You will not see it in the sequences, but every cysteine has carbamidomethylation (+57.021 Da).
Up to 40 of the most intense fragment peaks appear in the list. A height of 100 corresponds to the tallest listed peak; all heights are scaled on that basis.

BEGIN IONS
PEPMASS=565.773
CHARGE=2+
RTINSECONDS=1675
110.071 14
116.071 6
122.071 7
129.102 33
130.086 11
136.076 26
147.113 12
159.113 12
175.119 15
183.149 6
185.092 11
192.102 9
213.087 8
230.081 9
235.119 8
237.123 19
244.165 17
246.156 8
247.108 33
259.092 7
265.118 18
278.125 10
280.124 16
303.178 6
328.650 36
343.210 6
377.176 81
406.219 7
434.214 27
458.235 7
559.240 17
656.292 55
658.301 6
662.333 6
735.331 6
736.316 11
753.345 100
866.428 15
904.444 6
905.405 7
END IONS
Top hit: YTLPPHCSR - 0.99
Modifications: only the fixed ones
Molecular formula: C49H75N15O14S
Matched intensity: 66%
Cleavages seen: 5 of 8
Protein match: Creatine kinase M-type (CKM, P06732)
Residues: 140-148
Residues whose order the peaks leave open: Y1-T2, H6-S8
Peaks accounted for: 110.071 is H immonium; 136.076 is Y immonium; 175.119 is y1; 235.119 is int(PH); 237.123 is a2; 247.108 is b2-H2O; 265.118 is b2; 280.124 is y4(2+); 328.650 is y5(2+); 377.176 is y6(2+); 559.240 is y4; 656.292 is y5; 735.331 is y6-H2O; 736.316 is y6-NH3; 753.345 is y6; 866.428 is y7

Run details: Taxon: Homo sapiens. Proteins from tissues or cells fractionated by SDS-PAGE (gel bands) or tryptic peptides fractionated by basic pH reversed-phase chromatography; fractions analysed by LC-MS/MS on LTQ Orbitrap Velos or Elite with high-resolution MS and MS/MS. Sample conditions: clinical group: histologically normal; time: adult; material: heart; extract: SDS-PAGE gel protein fractionation; method: gel fractionation, LTQ Orbitrap Elite; fraction: 14. Precursors were fragmented using HCD.